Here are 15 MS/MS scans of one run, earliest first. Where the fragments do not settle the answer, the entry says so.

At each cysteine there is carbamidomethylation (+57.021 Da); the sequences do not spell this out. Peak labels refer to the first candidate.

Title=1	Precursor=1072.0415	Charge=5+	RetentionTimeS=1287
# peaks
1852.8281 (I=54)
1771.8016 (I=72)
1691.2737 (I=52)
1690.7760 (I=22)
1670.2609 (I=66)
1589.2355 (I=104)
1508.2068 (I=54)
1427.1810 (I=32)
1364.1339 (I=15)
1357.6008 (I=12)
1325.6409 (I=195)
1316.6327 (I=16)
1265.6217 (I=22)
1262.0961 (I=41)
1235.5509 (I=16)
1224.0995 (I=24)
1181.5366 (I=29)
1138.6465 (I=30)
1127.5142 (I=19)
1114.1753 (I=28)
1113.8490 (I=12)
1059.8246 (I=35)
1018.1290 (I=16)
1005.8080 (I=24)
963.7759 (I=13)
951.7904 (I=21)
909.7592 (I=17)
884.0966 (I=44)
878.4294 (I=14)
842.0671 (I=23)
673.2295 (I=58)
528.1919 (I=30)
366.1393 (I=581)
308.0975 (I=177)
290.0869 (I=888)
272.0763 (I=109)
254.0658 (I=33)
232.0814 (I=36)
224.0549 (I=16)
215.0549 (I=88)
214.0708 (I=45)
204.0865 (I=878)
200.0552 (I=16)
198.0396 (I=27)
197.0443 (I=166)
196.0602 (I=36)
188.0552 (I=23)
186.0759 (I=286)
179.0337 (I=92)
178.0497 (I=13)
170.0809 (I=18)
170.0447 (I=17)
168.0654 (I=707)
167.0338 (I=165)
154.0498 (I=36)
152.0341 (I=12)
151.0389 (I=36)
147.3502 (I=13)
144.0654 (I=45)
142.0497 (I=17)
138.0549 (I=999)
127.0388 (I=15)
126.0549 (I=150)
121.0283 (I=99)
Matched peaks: -
Proposed peptides: unidentified
Neutral mass: 5355.171 Da

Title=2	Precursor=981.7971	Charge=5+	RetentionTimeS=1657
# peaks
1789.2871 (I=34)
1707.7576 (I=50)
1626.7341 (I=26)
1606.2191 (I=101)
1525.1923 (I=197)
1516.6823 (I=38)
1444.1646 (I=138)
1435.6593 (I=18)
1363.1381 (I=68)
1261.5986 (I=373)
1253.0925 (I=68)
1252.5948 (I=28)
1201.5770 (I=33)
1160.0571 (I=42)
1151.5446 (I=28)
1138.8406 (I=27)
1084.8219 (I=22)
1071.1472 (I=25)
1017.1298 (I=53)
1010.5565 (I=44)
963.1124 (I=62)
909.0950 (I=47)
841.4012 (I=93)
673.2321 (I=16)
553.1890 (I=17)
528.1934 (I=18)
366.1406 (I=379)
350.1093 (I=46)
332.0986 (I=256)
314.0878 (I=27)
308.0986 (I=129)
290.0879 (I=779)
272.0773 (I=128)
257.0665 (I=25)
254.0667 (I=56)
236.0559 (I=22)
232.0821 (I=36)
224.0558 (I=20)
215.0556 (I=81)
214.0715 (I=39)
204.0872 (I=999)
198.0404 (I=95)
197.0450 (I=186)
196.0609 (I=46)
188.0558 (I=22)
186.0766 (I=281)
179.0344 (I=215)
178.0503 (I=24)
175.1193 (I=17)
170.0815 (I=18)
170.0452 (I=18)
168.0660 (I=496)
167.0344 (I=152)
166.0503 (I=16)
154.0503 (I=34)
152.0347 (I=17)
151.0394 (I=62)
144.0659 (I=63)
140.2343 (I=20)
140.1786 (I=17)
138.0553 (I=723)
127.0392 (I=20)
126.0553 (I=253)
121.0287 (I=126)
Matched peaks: -
Proposed peptides: unassigned
Neutral mass: 4903.949 Da

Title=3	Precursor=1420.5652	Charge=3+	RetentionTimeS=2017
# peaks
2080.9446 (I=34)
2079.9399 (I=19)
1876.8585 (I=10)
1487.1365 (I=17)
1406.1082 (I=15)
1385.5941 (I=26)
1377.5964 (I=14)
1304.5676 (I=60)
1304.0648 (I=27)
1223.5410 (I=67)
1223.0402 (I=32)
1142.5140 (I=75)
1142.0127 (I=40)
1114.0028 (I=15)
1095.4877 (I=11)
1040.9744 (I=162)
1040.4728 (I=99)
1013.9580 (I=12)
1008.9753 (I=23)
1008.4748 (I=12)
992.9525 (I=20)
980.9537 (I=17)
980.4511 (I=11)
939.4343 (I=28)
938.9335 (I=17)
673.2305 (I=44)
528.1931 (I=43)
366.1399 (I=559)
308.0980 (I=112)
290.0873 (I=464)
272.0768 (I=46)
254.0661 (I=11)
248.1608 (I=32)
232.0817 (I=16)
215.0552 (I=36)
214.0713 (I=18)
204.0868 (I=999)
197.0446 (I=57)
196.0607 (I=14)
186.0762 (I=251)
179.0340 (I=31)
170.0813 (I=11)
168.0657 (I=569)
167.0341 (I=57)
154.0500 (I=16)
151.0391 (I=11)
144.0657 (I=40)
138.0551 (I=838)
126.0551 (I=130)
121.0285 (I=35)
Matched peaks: -
Proposed peptides: unidentified
Neutral mass: 4258.674 Da

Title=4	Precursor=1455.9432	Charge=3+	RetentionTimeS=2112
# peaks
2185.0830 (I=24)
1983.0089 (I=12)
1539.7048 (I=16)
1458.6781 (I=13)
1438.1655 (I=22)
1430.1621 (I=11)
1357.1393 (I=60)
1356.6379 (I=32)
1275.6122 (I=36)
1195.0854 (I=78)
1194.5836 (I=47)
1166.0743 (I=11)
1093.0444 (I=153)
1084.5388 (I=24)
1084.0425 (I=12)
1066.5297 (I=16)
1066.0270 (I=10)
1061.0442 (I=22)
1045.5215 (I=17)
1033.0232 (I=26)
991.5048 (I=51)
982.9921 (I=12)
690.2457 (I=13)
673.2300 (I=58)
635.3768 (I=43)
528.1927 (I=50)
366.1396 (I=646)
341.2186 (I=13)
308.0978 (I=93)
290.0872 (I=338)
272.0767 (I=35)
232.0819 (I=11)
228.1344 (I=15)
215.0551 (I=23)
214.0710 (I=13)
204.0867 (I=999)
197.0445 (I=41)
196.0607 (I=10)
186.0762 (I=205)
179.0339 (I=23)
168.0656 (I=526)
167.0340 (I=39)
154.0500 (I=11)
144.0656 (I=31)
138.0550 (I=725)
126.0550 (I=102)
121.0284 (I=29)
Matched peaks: -
Proposed peptides: no confident match
Neutral mass: 4364.808 Da

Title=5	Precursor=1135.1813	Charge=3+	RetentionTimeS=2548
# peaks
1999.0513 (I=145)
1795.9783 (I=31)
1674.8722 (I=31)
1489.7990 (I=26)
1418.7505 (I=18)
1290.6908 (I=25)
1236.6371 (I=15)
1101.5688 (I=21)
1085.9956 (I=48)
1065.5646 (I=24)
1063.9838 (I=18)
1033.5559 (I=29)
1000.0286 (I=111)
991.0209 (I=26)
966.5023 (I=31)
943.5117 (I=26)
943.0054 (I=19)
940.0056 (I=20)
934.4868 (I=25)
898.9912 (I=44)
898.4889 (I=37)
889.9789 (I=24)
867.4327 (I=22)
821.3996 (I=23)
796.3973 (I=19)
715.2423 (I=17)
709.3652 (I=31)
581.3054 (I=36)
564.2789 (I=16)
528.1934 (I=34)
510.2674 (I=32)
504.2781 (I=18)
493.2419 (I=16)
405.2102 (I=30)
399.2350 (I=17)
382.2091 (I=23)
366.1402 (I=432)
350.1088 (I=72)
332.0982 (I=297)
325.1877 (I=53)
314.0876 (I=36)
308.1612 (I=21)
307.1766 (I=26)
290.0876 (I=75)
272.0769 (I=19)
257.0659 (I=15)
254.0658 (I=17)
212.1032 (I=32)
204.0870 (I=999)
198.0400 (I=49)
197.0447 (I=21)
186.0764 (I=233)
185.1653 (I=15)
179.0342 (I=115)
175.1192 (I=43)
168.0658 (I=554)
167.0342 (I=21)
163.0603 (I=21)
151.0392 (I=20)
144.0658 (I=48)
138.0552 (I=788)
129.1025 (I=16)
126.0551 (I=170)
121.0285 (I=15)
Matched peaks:
mz,ion
204.09,HexNAc
138.06,HexNAc fragment
168.07,HexNAc-2H2O
366.14,HexHexNAc
186.08,HexNAc-H2O
1999.05,Y1
1000.03,Y1^2
290.09,NeuGc-H2O
325.19,b3
144.07,HexNAc fragment
898.99,Y0^2 M+1
175.12,y1
898.49,Y0^2
581.31,b6
528.19,Hex2HexNAc
510.27,b5
212.10,b2
966.50,b10
1795.98,Y0
709.37,b7
405.21,y3
307.18,b3-18
1065.56,b11
382.21,b4
867.43,b9
308.16,b3-17
1101.57,Y2^2
796.40,b8
504.28,y4
493.24,b5-17
564.28,b6-17
Proposed peptides: {"NPLGQAQSAVVIN[Glycan:HexNAc4Hex3NeuGc1]VTER with an M+2 precursor": "90%"}
Calculated mass: 3400.5251 Da
Neutral mass: 3402.522 Da (M+2 peak)

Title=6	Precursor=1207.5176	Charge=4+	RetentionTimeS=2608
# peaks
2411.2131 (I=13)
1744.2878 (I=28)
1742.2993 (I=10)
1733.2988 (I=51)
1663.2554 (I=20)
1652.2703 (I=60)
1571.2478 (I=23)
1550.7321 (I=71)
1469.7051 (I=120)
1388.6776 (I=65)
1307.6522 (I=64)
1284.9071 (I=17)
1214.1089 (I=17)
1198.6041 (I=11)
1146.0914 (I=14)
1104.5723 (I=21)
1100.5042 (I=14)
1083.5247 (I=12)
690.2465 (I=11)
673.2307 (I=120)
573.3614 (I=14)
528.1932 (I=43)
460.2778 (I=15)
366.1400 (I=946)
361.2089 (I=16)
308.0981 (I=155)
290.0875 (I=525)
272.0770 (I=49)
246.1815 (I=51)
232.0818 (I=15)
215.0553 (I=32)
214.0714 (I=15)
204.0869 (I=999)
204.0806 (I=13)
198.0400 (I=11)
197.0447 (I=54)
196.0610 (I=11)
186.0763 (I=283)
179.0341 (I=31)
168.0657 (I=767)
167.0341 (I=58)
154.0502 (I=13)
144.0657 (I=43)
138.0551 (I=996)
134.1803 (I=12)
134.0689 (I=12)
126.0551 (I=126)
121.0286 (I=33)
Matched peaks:
mz,ion
204.09,HexNAc
138.06,HexNAc fragment
366.14,HexHexNAc
168.07,HexNAc-2H2O
290.09,NeuGc-H2O
186.08,HexNAc-H2O
308.10,NeuGc
1469.71,Y4^2
1550.73,Y5^2
1388.68,Y3^2
1307.65,Y2^2
246.18,y2
144.07,HexNAc fragment
528.19,Hex2HexNAc
1104.57,Y0^2
361.21,y3
460.28,y4
573.36,y5
2411.21,Y1
Proposed peptides: {"IN[Glycan:HexNAc5Hex8NeuGc1]VSYTGERPSSNMVIVDVK": "90%"}
Calculated mass: 4826.0354 Da
Neutral mass: 4826.041 Da

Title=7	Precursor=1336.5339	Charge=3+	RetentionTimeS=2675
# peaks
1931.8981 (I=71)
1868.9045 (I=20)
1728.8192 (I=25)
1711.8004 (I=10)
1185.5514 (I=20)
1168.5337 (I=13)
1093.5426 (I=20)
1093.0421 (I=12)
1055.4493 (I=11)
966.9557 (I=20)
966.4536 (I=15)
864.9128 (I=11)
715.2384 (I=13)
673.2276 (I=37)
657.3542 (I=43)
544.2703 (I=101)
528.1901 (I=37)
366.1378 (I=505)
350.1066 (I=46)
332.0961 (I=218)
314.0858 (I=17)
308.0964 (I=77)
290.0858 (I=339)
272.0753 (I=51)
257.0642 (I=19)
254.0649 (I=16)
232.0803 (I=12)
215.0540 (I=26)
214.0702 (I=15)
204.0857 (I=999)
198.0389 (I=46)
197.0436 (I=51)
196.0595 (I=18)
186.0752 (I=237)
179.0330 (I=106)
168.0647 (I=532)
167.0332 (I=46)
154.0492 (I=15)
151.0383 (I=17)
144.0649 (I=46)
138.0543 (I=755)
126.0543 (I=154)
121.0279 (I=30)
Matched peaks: -
Proposed peptides: no peptide assigned
Neutral mass: 4006.580 Da

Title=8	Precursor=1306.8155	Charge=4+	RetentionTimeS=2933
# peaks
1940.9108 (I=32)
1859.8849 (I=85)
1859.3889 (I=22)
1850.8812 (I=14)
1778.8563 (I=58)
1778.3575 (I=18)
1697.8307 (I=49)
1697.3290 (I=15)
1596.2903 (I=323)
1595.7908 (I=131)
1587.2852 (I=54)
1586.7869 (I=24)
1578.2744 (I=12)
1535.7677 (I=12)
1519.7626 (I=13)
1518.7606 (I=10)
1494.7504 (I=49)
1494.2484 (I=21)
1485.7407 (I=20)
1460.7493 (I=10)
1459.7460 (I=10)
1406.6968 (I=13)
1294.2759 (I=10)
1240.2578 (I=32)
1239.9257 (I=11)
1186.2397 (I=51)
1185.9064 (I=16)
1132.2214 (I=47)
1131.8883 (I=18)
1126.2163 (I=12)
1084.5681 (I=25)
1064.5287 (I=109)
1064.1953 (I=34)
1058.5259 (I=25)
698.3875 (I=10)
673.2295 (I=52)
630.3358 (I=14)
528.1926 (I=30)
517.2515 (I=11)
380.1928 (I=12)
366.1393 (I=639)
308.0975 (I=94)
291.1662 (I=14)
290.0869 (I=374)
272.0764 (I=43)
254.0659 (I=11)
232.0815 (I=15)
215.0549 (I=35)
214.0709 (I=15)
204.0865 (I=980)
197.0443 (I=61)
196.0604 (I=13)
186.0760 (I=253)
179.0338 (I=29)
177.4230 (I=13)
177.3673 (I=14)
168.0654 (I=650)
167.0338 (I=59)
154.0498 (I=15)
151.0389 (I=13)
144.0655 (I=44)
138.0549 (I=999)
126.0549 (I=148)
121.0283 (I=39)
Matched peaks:
mz,ion
138.05,HexNAc fragment
204.09,HexNAc
168.07,HexNAc-2H2O
366.14,HexHexNAc
290.09,NeuGc-H2O
1596.29,Y1^2 M+1
186.08,HexNAc-H2O
1595.79,Y1^2
1064.53,Y1^3 M+1
308.10,NeuGc
1859.88,Y4^2 M+1
1778.86,Y3^2 M+1
1186.24,Y3^3 M+1
1697.83,Y2^2 M+1
1494.75,Y0^2 M+1
1132.22,Y2^3 M+1
144.07,HexNAc fragment
1064.20,Y1^3
1240.26,Y4^3 M+1
528.19,Hex2HexNAc
1084.57,y9
1859.39,Y4^2
1494.25,Y0^2
1778.36,Y3^2
1131.89,Y2^3
1185.91,Y3^3
1697.33,Y2^2
291.17,y3
630.34,b5
380.19,b3
517.25,b4
1239.93,Y4^3
698.39,y6
1460.75,y12 M+1
1459.75,y12
Proposed peptides: {"ELHHLQEQN[Glycan:HexNAc4Hex5NeuGc2]VSNVFLDKEEFFIGSK": "90%"}
Calculated mass: 5223.2448 Da
Neutral mass: 5223.233 Da

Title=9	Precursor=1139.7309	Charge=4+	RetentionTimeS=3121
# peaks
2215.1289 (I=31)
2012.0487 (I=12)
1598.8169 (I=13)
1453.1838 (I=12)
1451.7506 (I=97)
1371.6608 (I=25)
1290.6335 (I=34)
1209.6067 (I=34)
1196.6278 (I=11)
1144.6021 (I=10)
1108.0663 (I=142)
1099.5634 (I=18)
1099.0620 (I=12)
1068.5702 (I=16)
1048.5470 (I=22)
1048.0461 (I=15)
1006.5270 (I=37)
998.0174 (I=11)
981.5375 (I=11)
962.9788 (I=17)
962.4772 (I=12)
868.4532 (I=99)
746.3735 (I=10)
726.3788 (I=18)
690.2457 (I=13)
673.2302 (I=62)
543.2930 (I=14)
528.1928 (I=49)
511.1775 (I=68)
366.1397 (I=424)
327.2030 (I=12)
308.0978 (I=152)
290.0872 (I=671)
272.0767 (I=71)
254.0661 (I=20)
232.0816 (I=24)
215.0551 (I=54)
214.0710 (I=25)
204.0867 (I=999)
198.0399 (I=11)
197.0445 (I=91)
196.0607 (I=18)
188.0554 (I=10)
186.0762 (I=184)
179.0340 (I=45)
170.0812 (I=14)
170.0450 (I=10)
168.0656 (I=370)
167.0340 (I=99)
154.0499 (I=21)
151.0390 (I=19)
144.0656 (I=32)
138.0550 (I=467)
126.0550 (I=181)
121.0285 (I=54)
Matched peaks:
mz,ion
204.09,HexNAc
290.09,NeuGc-H2O
138.06,HexNAc fragment
366.14,HexHexNAc
168.07,HexNAc-2H2O
186.08,HexNAc-H2O
308.10,NeuGc
1108.07,Y1^2
868.45,y8
1451.75,y14
528.19,Hex2HexNAc
1006.53,Y0^2
1209.61,Y2^2
1290.63,Y3^2
144.07,HexNAc fragment
2215.13,Y1
1371.66,Y4^2
726.38,y14^2
1068.57,y10
543.29,b5-18
1598.82,y15
2012.05,Y0
327.20,b3
1196.63,y11
981.54,y9
1144.60,b11
Proposed peptides: {"VN[Glycan:HexNAc4Hex5NeuGc3]LSFPSAQSLPASDTHLK": "90%"}
Calculated mass: 4554.8901 Da
Neutral mass: 4554.894 Da

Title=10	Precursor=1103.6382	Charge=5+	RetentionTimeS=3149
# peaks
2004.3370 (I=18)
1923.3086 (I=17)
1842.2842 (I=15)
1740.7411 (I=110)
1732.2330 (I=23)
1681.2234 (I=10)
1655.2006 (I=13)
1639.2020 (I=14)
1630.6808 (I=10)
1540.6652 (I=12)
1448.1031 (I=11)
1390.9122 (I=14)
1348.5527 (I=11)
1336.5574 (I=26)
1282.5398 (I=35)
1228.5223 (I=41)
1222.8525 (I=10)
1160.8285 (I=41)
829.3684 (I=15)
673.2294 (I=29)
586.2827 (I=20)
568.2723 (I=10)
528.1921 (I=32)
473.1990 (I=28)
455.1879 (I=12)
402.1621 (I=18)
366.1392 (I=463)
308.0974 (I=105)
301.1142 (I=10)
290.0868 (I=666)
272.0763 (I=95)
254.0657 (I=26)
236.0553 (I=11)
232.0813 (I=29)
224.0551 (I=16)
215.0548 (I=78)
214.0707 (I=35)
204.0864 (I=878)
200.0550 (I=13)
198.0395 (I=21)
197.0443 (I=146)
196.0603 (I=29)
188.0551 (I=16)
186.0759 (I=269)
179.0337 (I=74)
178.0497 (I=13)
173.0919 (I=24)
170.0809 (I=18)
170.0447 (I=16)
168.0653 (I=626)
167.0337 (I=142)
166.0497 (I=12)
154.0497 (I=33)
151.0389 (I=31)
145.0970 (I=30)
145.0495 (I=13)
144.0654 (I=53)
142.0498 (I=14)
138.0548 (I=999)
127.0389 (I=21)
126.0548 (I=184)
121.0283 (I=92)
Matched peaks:
mz,ion
138.05,HexNAc fragment
204.09,HexNAc
290.09,NeuGc-H2O
168.07,HexNAc-2H2O
366.14,HexHexNAc
186.08,HexNAc-H2O
1740.74,Y1^2
308.10,NeuGc
144.07,HexNAc fragment
1160.83,Y1^3
1228.52,Y2^3
1282.54,y21^2
528.19,Hex2HexNAc
145.10,a2
473.20,b5
1336.56,Y4^3
173.09,b2
586.28,b6
2004.34,Y4^2
402.16,b4
1923.31,Y3^2
1842.28,Y2^2
829.37,b8
1639.20,Y0^2
455.19,b5-18
1348.55,b12
301.11,internal AND
568.27,b6-18
Proposed peptides: {"TANDAIQDMLCDMEGLPQKHN[Glycan:HexNAc4Hex5NeuGc2]FSHCCGK": "90%"}
Calculated mass: 5513.1502 Da
Neutral mass: 5513.155 Da

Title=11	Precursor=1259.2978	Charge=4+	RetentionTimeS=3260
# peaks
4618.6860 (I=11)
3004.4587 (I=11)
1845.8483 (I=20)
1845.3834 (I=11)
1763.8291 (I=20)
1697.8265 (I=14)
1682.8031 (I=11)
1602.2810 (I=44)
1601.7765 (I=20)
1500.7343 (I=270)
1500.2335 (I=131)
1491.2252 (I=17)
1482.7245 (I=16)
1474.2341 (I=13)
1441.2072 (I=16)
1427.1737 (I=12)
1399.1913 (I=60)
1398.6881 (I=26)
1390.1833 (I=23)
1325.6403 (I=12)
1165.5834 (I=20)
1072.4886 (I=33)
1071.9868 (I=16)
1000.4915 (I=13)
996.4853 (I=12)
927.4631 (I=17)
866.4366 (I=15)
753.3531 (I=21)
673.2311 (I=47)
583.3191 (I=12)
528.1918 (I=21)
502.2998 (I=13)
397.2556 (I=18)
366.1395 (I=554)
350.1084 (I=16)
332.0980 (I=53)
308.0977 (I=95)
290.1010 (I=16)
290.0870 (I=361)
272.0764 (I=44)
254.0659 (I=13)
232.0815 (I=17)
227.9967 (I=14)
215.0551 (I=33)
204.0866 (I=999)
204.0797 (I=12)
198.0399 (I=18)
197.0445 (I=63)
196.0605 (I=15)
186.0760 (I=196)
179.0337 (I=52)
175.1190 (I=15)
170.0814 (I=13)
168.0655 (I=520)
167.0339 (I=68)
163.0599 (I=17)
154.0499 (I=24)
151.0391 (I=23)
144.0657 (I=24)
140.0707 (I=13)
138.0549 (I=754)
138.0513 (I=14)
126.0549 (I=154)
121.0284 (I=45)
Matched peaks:
mz,ion
204.09,HexNAc
138.05,HexNAc fragment
366.14,HexHexNAc
168.07,HexNAc-2H2O
290.09,NeuGc-H2O
1500.73,Y1^2 M+1
186.08,HexNAc-H2O
1500.23,Y1^2
308.10,NeuGc
1399.19,Y0^2 M+1
1602.28,Y2^2 M+1
1398.69,Y0^2
144.07,HexNAc fragment
753.35,b7
528.19,Hex2HexNAc
1763.83,Y4^2
1601.78,Y2^2
1165.58,b11
397.26,y3
866.44,b8
1000.49,Y1^3
1325.64,b24^2
583.32,y5
1682.80,Y3^2
Proposed peptides: {"GDTHTQILEGLQFN[Glycan:HexNAc4Hex5NeuGc2]LTQTSEADIHK with an M+1 precursor": "90%"}
Calculated mass: 5032.1349 Da
Neutral mass: 5033.162 Da (M+1 peak)

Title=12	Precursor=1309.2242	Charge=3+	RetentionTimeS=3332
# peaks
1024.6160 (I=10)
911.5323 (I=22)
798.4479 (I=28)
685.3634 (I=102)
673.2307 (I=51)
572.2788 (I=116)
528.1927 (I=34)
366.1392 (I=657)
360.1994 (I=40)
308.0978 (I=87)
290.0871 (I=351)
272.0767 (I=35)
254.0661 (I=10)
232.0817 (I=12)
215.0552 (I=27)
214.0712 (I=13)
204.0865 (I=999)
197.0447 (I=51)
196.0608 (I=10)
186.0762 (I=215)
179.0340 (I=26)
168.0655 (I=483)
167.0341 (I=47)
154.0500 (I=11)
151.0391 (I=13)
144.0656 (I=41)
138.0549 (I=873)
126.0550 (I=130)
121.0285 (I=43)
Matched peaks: -
Proposed peptides: unidentified
Neutral mass: 3924.651 Da

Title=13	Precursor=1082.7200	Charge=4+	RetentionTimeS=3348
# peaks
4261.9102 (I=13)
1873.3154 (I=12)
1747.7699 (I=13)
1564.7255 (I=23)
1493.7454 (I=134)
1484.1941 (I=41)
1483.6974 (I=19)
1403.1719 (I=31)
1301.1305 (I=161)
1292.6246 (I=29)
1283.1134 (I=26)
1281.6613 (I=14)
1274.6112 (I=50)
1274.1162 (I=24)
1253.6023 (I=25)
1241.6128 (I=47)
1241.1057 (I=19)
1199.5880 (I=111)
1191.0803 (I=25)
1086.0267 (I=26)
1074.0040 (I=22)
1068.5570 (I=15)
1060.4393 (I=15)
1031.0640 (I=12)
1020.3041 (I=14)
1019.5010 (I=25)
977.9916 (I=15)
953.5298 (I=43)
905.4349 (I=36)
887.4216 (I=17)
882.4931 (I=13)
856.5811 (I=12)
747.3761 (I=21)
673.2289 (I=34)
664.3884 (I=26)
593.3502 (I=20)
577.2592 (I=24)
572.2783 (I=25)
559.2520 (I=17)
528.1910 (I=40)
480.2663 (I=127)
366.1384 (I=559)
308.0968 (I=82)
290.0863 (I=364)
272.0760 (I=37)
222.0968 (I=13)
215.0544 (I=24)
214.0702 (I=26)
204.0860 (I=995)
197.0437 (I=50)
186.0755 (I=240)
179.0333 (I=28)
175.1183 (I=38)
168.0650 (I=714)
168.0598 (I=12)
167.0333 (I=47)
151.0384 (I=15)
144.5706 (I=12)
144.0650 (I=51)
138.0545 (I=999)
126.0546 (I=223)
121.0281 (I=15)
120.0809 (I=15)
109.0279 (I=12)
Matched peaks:
mz,ion
138.05,HexNAc fragment
204.09,HexNAc
168.07,HexNAc-2H2O
366.14,HexHexNAc
290.09,NeuGc-H2O
186.08,HexNAc-H2O
1301.13,Y1^2
1493.75,y14
480.27,y4
1199.59,Y0^2
308.10,NeuGc
144.07,HexNAc fragment
953.53,y9
1484.19,Y3^2 M+1
528.19,Hex2HexNAc
175.12,y1
905.43,b9
664.39,y6
1086.03,y21^2
1564.73,Y4^2
747.38,y14^2
593.35,y5
1483.70,Y3^2
887.42,b9-18
120.08,F immonium
1068.56,y10
977.99,y19^2
1281.66,y12
882.49,y8
Proposed peptides: {"N[Glycan:HexNAc4Hex5NeuGc1]ISEGFSGIPDNVDAAFALPAHR": "90%"}
Calculated mass: 4326.8433 Da
Neutral mass: 4326.851 Da

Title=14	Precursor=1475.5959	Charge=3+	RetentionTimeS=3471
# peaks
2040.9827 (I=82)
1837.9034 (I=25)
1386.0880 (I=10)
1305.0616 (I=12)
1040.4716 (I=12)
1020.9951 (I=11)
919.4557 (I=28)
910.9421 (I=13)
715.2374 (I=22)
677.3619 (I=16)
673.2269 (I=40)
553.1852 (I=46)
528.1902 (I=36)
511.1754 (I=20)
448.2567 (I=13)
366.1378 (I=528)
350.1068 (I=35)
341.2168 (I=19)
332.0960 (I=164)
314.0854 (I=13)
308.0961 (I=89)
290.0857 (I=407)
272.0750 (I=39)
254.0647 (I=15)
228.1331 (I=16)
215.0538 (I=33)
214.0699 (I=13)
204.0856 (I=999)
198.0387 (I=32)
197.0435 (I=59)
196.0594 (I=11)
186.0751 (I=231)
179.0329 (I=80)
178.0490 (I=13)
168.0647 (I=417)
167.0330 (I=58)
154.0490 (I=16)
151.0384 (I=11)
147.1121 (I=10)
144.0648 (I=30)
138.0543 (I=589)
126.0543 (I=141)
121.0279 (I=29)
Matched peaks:
mz,ion
204.09,HexNAc
138.05,HexNAc fragment
366.14,HexHexNAc
168.06,HexNAc-2H2O
290.09,NeuGc-H2O
186.08,HexNAc-H2O
308.10,NeuGc
2040.98,Y1
528.19,Hex2HexNAc
144.06,HexNAc fragment
919.46,b8
1837.90,Y0
341.22,b3
228.13,b2
677.36,y6
448.26,y4
1021.00,Y1^2
147.11,y1
Proposed peptides: {"NLINDYVSNQTQGMIK carrying about 2586 Da of N-glycan of unsettled composition, taking the precursor as the M+1 isotope peak": "90%"}
Neutral mass: 4423.766 Da

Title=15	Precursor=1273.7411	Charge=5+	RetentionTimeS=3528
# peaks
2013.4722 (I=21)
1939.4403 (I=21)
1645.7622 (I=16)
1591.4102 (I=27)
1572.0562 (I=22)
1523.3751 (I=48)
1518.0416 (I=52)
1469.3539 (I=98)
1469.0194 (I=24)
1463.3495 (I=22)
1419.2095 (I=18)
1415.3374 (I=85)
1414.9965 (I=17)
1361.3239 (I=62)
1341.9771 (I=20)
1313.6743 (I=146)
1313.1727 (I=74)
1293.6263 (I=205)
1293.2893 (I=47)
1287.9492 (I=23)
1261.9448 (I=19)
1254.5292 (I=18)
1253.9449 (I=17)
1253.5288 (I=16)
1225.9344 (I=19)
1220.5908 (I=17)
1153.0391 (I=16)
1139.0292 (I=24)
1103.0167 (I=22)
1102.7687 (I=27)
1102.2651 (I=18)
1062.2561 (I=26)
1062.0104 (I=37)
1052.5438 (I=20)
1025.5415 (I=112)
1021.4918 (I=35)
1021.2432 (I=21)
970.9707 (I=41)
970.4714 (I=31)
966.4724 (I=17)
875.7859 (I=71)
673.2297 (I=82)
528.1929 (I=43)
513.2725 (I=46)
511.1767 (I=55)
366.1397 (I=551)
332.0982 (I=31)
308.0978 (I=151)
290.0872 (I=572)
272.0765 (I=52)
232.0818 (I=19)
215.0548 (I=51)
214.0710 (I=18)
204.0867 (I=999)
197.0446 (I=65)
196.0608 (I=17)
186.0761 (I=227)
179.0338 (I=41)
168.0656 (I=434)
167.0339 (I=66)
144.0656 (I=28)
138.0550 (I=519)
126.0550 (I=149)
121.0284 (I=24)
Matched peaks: -
Proposed peptides: no reliable match
Neutral mass: 6363.669 Da

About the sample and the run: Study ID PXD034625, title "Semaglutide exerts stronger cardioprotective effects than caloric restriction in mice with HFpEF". Sampled organism(s): Mus musculus. The sample: material: blood plasma. The protease used was trypsin. Frag. method: HCD.